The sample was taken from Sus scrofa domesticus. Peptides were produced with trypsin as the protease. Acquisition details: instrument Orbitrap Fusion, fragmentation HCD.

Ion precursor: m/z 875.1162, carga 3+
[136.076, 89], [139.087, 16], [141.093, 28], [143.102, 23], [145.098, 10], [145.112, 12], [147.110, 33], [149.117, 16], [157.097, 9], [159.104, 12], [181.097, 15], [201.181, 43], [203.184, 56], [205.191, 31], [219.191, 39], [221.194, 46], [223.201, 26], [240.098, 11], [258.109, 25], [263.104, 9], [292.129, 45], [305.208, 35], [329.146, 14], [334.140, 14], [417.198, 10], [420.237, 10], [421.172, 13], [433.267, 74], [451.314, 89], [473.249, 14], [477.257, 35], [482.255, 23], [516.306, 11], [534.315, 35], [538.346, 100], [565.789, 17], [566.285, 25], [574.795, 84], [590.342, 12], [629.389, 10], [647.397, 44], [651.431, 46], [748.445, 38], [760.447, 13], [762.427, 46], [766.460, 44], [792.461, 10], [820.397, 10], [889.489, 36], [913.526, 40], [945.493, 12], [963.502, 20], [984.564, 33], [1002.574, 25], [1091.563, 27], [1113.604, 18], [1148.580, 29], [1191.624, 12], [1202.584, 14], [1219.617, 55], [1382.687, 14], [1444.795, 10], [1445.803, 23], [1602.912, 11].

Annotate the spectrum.
136.076 = Y immonium, 240.098 = int. QE-H2O, 258.109 = int. QE, 263.104 = int. FD, 292.129 = int. YQ, 329.146 = int. QEA, 334.140 = int. AFD, 421.172 = int. YQE, 433.267 = b(1), 451.314 = y(1), 516.306 = b(2)-H2O, 534.315 = b(2), 538.346 = y(2), 629.389 = b(3)-H2O, 647.397 = b(3), 651.431 = y(3), 748.445 = y(4)-H2O, 762.427 = b(4), 766.460 = y(4), 913.526 = y(5), 945.493 = b(6)-H2O, 963.502 = b(6), 984.564 = y(6), 1091.563 = b(7), 1113.604 = y(7), 1148.580 = b(8), 1191.624 = a(9), 1202.584 = b(9)-NH3, 1219.617 = b(9), 1382.687 = b(10)

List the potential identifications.
(+304.21)-QTIDNSQGAYQEAFDISK(+304.21) (almost certain, 99%)

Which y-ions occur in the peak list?
y1, y2, y3, y4, y5, y6 and y7.